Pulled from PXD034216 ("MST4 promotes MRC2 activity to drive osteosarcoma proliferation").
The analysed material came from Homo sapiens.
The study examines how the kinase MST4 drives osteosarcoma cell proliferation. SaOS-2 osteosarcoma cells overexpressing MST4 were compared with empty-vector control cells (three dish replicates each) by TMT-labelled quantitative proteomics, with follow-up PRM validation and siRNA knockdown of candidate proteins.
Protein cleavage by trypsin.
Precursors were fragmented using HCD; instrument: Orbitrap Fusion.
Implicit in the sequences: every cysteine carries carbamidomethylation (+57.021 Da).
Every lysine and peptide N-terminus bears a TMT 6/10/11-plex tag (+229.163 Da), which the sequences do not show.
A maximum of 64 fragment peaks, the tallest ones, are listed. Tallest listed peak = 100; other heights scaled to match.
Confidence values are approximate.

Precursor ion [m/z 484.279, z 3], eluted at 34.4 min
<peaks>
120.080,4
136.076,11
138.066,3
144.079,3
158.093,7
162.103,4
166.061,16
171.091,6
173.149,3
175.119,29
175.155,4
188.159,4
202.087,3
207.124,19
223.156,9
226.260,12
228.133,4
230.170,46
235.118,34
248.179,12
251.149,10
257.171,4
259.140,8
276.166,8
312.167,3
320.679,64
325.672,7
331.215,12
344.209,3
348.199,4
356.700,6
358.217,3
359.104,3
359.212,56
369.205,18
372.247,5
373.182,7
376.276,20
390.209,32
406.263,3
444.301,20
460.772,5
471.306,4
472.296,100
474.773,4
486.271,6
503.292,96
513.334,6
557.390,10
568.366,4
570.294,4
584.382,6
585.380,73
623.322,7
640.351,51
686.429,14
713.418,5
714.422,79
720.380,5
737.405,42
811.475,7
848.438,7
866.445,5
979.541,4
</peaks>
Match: EILEPHLNTR
Est. probability: 0.99
Alternatives: none close
Modified residues: only the fixed ones | Share of listed intensity explained: 83% | Bonds covered: 9 of 9 | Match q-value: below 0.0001 | Source protein: Serine/threonine-protein kinase ATR (ATR, Q13535) | Residues: 1452-1461 | Species: Homo sapiens | Neutral mass: 1449.815 Da | Residues whose order the peaks leave open: none
Assigned peaks: 158.093: y1-NH3 | 175.119: y1 | 207.124: PH-CO internal | 223.156: HL-CO internal | 228.133: LN internal | 230.170: cleaved tag | 235.118: PH internal | 251.149: HL internal | 259.140: y2-NH3 | 276.166: y2 | 312.167: y5-NH3²⁺ | 320.679: y5²⁺ | 331.215: a1 | 359.212: b1 | 369.205: y6²⁺ | 373.182: y3-NH3 | 390.209: y3 | 444.301: a2 | 472.296: b2 | 474.773: b6²⁺ | 486.271: y4-NH3 | 503.292: y4 | 557.390: a3 | 585.380: b3 | 623.322: y5-NH3 | 640.351: y5 | 686.429: a4 | 714.422: b4 | 720.380: y6-NH3 | 737.405: y6 | 811.475: b5 | 848.438: y7-H2O | 866.445: y7